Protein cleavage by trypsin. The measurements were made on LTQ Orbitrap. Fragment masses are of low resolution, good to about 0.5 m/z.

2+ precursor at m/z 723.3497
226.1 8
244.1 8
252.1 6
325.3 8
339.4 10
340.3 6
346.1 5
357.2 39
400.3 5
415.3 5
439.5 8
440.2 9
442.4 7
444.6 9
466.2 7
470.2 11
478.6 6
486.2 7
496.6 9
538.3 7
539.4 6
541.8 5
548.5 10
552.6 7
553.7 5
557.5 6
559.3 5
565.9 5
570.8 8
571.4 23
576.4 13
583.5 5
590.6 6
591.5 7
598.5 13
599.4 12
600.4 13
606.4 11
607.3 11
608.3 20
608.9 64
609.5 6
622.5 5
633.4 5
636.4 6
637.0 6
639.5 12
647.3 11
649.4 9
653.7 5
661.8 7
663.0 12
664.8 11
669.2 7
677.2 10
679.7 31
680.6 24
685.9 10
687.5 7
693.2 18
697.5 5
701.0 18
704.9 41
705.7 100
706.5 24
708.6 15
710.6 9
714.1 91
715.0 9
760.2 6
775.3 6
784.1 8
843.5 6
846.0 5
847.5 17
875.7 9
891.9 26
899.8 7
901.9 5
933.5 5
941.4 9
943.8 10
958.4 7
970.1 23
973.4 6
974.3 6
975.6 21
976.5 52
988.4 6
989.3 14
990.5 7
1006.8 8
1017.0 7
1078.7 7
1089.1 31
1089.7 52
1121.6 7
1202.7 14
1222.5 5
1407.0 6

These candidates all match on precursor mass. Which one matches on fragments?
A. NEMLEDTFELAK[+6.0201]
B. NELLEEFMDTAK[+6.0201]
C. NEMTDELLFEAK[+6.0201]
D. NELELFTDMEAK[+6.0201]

Best fit: B

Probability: 99%
Peak identities: 226.1 b2-H2O, 244.1 b2, 325.3 y3, 339.4 b3-H2O, 357.2 b3, 440.2 y4, 442.4 a4, 470.2 b4, 571.4 y5, 599.4 b5, 714.1 precursor-H2O^2, 847.5 y7, 976.5 y8, 1089.7 y9, 1121.6 b9, 1202.7 y10